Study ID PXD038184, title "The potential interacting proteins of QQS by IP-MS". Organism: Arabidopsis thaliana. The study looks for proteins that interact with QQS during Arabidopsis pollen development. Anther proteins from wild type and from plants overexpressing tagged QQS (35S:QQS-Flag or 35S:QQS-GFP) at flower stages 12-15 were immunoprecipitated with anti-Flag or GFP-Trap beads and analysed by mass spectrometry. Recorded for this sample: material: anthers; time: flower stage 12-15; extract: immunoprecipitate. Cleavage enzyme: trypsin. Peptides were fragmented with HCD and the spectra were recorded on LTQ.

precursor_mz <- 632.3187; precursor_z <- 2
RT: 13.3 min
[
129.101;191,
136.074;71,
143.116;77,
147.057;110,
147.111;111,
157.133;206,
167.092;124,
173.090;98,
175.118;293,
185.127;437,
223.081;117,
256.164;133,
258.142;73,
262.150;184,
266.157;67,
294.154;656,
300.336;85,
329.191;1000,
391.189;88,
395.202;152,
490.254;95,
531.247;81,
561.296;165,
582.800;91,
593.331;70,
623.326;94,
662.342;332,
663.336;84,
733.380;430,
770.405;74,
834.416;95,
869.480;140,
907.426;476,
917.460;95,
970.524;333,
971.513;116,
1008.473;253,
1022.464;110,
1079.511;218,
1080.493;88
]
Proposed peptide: LAATC[+71.0371]ATAVESR
Est. probability: 0.90
Modified residues: propionamide on C5
Formula: C51H90N16O19S
Calculated mass: 1262.6289 Da
Explained intensity: 43%
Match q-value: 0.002
From protein: Protein DJ-1 homolog A (DJ1A, Q9FPF0)
Location: 135-146
Protein's organism: Arabidopsis thaliana
Precursor neutral mass: 1262.623 Da
What each peak is:
- 907.426: y8
- 185.127: b2
- 733.380: y7
- 662.342: y6
- 175.118: y1
- 1008.473: y9
- 1079.511: y10
- 157.133: a2
- 262.150: y2
- 561.296: y5
- 256.164: b3
- 173.090: internal-AT
- 391.189: y3